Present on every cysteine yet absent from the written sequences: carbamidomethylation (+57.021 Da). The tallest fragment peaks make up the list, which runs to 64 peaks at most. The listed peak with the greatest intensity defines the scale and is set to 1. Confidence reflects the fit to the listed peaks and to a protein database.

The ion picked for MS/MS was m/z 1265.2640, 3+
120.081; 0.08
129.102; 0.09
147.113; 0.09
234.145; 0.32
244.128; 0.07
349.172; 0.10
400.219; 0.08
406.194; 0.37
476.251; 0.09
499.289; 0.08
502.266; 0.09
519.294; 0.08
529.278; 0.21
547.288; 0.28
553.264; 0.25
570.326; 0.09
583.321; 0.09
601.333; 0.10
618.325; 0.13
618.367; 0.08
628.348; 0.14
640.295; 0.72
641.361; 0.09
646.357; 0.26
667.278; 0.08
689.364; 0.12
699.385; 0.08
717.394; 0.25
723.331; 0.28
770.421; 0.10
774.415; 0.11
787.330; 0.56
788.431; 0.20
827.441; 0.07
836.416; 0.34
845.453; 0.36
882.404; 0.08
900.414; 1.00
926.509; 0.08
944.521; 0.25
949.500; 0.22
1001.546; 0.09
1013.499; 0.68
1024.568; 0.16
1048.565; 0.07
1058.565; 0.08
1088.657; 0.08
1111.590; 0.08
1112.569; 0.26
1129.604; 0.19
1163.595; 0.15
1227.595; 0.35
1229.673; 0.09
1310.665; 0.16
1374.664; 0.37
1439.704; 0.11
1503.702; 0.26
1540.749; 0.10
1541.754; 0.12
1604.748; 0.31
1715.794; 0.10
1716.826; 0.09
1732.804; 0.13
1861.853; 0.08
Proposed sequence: FGVTAAVAAGVGGAVSAGSADSEEQTEFDVILM[Oxidation]SFGDSK
How sure: 99%
PTMs: oxidation on M33
Formula: C163H253N41O61S
Share of listed intensity explained: 88%
Bonds covered: 26 of 38
Precursor neutral mass: 3792.770 Da
Residues the ladder does not order: F1-A5, V15-E23
Labelled peaks:
900.414 → y8
640.295 → y6
1013.499 → y9
787.330 → y7
1374.664 → y12
406.194 → y4
845.453 → b10
1227.595 → y11
836.416 → y8-CH4SO
234.145 → y2
1604.748 → y14
547.288 → b6
723.331 → y7-CH4SO
1503.702 → y13
646.357 → b7
1112.569 → y10
944.521 → b11
717.394 → b8
553.264 → y5
949.500 → y9-CH4SO
529.278 → b6-H2O
788.431 → b9
1129.604 → b14
1310.665 → y12-CH4SO
1163.595 → y11-CH4SO
628.348 → b7-H2O
1732.804 → y15
1541.754 → y14-CH4SO iso1
1439.704 → y13-CH4SO
1715.794 → y15-NH3
770.421 → b9-H2O
349.172 → y3
1540.749 → y14-CH4SO
129.102 → y1-H2O
476.251 → b5
1001.546 → b12
147.113 → y1
699.385 → b8-H2O
882.404 → y8-H2O
618.367 → a7
1058.565 → b13
120.081 → Imm-F
1111.590 → b14-H2O
1861.853 → y16
926.509 → b11-H2O
519.294 → a6
827.441 → b10-H2O
1048.565 → y10-CH4SO
244.128 → int TAA

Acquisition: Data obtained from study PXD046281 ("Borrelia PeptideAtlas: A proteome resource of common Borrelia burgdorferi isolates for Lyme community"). Species of origin: Borreliella burgdorferi. Sample details: run type: fraction series; strain: B31-5A4; extract: total proteome, high pH reversed-phase fractionation; fraction: fraction 5.